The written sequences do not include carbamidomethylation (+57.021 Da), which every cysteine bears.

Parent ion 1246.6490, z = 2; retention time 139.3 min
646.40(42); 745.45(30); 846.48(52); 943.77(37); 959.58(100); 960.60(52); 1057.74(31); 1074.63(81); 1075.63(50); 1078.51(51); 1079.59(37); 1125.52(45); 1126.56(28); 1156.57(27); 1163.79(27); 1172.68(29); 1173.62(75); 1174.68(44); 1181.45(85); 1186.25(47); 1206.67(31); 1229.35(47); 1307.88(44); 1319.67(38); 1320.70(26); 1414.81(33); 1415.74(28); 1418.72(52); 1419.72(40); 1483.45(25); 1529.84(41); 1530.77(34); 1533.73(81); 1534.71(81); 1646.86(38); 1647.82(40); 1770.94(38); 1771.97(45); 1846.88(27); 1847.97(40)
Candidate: YNTIDDLKDQIVDLTVGNNKTL
Confidence: near certain, 99%
Monoisotopic mass: 2491.2806 Da | Intensity explained: 77% | Species: Homo sapiens | Measured neutral mass: 2491.283 Da | Residues the ladder does not order: Y1-T3, I4-D5, L7-K8, G17-L22
Assignments:
y6+: 646.40
y7+: 745.45
y8+: 846.48
y17++: 943.77
y9+: 959.58
y9+ M+1: 960.60
y19++: 1057.74
y10+: 1074.63
y10+ M+1: 1075.63
b9+: 1078.51
b9+ M+1: 1079.59
y11-NH3+ or y21-H2O++: 1156.57
y11+: 1173.62
y11+ M+1: 1174.68
b10+: 1206.67
b11+: 1319.67
b11+ M+1: 1320.70
y13+: 1414.81
y13+ M+1: 1415.74
b12+: 1418.72
b12+ M+1: 1419.72
y14+: 1529.84
y14+ M+1: 1530.77
b13+: 1533.73
b13+ M+1: 1534.71
b14+: 1646.86
b14+ M+1: 1647.82
y16+: 1770.94
y16+ M+1: 1771.97
b16+: 1846.88

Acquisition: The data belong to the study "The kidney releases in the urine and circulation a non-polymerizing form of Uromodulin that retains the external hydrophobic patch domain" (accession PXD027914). Sample species: Homo sapiens. Sample conditions: method: Orbitrap Fusion Lumos, chymotrypsin digest, CID. Cleavage enzyme: chymotrypsin. How were the ions fragmented? By CID. Fragment masses are of low resolution, good to about 0.5 m/z.